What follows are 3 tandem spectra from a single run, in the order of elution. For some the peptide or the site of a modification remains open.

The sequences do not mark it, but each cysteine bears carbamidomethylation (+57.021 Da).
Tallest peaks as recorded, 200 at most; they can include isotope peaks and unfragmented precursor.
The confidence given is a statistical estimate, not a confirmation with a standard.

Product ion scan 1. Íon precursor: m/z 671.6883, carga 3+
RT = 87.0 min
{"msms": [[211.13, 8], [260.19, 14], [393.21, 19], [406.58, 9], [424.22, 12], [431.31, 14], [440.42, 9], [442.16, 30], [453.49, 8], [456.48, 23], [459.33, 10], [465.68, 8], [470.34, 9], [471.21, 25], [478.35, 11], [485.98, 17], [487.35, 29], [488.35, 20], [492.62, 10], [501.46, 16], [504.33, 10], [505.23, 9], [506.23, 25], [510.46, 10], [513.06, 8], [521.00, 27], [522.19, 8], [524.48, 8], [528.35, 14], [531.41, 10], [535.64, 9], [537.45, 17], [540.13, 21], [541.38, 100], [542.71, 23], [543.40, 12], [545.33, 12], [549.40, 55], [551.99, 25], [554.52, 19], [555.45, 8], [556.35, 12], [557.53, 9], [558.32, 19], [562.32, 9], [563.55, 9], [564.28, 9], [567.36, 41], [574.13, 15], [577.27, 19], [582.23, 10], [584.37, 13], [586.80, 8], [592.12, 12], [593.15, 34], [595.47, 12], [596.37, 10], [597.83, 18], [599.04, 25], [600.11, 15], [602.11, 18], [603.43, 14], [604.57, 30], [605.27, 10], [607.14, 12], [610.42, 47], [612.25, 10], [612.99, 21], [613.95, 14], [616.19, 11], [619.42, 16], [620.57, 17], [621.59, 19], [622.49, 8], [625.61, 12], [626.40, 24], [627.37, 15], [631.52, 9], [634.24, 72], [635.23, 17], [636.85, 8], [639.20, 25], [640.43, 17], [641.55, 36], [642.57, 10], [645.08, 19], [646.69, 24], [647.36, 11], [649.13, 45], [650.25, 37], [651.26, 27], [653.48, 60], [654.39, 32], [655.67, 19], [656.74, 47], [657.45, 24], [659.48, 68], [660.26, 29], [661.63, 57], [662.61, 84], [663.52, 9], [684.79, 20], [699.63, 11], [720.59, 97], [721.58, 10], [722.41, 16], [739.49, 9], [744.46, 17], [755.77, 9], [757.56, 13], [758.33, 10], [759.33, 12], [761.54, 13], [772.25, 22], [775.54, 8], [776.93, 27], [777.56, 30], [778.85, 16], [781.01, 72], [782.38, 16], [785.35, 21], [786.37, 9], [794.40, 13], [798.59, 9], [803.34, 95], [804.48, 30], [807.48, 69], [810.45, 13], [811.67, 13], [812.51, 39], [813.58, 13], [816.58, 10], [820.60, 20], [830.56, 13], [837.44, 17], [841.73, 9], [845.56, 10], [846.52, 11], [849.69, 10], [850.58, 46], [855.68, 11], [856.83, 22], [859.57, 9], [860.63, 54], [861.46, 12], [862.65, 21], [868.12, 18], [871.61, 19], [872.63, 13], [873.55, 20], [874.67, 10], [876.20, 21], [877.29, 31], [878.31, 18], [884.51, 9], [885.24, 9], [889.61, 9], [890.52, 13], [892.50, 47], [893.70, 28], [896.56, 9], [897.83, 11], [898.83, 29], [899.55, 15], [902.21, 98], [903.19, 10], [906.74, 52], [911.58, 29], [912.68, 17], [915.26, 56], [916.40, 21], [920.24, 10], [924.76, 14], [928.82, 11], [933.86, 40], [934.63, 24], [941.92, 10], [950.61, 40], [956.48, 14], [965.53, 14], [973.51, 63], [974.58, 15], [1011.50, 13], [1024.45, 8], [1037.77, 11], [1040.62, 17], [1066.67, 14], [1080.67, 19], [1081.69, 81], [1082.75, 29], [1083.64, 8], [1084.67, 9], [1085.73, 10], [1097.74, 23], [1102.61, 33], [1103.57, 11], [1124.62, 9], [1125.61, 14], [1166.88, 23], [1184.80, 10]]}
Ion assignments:
ion	m/z
y3 +HFK	431.31
y4 +N	545.33
y6 +EE	803.34
y8 +GL	973.51
y9 +E	1102.61
y9²⁺	551.99
y13²⁺	781.01
y15²⁺ +GK	873.55
y16²⁺ +G	902.21
b2 +(+26.02)-LA	211.13
b8	812.51
b9 +V	911.58
b9²⁺	456.48
b10 +E	1040.62
b11²⁺ +G	549.40
b16²⁺	860.63
b17²⁺ +F	933.86
y6 13C	804.48
b8 13C	813.58
b9 13C	912.68
y8 13C	974.58
y9 13C	1103.57
First choice: (+26.02)-LAGGKPVYVEGLEENHFK (0.50); alternatively none of these (0.50)

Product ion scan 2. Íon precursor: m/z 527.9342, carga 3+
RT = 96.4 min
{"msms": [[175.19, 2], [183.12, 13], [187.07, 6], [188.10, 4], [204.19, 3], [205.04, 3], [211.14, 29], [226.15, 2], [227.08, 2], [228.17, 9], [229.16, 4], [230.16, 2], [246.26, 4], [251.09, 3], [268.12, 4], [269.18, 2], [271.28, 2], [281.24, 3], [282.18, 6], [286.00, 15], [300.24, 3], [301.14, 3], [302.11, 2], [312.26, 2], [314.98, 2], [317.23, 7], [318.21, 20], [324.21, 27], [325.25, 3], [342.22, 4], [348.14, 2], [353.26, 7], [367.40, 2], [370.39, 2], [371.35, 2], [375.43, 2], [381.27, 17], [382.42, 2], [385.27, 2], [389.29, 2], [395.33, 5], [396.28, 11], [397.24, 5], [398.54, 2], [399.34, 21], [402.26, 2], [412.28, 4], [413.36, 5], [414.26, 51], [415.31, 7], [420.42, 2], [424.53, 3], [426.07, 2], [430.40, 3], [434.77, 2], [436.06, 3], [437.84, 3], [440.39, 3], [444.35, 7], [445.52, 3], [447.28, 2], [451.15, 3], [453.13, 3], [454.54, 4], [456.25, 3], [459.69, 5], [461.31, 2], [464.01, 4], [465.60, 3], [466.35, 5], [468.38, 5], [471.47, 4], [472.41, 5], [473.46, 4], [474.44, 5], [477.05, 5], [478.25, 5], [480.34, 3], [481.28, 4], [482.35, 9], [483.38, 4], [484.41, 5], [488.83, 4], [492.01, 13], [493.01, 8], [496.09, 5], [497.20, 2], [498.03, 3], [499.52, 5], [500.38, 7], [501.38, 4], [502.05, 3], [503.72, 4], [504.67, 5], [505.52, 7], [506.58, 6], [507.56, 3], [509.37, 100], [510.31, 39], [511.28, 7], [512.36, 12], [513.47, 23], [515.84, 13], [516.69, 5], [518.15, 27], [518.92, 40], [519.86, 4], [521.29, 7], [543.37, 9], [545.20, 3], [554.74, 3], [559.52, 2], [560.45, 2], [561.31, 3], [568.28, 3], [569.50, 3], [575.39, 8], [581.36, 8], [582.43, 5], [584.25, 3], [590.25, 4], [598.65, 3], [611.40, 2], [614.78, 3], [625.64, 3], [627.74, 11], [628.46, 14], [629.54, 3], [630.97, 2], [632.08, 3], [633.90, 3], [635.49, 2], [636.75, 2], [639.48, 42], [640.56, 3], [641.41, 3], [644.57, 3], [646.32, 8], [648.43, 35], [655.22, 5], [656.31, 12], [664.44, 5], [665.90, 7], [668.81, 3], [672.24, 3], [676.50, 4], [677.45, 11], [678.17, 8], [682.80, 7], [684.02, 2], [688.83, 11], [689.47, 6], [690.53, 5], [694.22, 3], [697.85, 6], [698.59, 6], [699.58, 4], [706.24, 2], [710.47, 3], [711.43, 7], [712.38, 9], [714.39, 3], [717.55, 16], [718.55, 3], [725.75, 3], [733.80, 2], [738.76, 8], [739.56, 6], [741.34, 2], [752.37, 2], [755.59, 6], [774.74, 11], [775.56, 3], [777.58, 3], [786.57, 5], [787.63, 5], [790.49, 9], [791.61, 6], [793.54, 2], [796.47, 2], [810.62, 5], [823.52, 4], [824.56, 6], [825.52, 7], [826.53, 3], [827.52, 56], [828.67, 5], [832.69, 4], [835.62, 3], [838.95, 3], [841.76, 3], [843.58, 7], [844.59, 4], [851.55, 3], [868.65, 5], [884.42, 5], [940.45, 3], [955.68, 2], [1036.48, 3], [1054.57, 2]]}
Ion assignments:
ion	m/z
y2 +GK	204.19
y3 +L	317.23
y4 +P	414.26
y6 +TI	628.46
y11²⁺	648.43
b3 +GEV	286.00
b5 +PE	512.36
b7 +DY	790.49
y5-H2O	509.37
y11-H2O²⁺	639.48
b9-H2O²⁺	518.92
b10-H2O²⁺	575.39
y4 13C	415.31
y5-H2O 13C	510.31
y6 13C	629.54
First choice: GEVPEDYYTIPLGK picked at isotope +1 (0.99)

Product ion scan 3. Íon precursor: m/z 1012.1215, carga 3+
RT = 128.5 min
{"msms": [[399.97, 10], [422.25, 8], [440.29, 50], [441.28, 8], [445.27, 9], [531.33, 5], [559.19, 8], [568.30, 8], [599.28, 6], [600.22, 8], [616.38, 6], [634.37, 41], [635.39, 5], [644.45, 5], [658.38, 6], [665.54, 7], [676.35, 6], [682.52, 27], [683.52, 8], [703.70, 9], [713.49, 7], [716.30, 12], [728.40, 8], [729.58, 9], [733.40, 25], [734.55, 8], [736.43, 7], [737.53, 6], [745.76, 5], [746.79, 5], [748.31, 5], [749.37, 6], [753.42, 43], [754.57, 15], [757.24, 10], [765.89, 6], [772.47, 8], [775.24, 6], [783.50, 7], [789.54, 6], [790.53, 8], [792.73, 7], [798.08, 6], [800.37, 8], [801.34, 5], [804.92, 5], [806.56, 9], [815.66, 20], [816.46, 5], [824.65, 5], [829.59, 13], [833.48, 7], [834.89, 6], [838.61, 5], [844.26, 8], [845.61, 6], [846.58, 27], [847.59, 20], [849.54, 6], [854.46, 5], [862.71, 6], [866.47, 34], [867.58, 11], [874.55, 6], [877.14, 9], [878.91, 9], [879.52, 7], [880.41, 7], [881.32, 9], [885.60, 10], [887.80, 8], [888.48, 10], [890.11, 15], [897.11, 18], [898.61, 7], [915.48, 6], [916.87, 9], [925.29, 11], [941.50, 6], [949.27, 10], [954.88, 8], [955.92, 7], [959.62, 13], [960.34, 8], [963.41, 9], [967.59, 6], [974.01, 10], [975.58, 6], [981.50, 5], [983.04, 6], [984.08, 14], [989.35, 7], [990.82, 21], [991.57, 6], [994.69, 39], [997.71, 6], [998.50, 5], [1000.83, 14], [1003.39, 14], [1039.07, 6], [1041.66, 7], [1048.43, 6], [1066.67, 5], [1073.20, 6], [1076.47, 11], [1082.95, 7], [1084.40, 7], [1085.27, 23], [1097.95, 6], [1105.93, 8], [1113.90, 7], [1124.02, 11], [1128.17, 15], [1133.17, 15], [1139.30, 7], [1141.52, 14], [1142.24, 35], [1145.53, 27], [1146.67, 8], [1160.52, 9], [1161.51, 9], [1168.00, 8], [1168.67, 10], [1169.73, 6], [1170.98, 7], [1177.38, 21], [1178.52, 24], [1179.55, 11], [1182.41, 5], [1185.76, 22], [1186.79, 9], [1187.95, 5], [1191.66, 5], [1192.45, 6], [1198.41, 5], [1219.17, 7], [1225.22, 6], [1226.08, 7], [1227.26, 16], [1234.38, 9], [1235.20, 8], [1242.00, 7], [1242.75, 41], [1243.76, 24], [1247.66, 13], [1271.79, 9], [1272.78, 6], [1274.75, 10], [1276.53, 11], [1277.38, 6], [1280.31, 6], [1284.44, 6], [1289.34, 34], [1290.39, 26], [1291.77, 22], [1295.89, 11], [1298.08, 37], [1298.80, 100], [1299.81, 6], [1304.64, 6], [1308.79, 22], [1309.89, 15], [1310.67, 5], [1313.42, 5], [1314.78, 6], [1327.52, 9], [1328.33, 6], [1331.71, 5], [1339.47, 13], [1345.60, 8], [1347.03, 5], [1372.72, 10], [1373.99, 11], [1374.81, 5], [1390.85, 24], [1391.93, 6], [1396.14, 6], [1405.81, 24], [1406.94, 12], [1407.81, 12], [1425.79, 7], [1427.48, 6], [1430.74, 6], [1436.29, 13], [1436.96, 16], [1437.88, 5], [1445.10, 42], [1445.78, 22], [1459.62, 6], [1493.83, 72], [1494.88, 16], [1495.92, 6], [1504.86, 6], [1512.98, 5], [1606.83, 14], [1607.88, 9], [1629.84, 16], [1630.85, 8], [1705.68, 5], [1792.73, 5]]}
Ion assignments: no ion series assigned
First choice: unknown

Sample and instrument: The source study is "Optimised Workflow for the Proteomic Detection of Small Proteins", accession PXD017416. The sample was taken from Bacillus subtilis subsp. subtilis str. 168. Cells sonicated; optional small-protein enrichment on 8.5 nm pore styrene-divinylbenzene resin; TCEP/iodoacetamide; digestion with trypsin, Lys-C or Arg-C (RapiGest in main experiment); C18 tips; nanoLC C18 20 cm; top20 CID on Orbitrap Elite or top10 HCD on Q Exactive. Sample details: strain: 168 trp+; material: cells; extract: trypsin digest; method: LTQ Orbitrap Elite, CID. The protease here was trypsin. Method used for fragmentation: CID. MS2 resolution: low (0.5 m/z tolerance).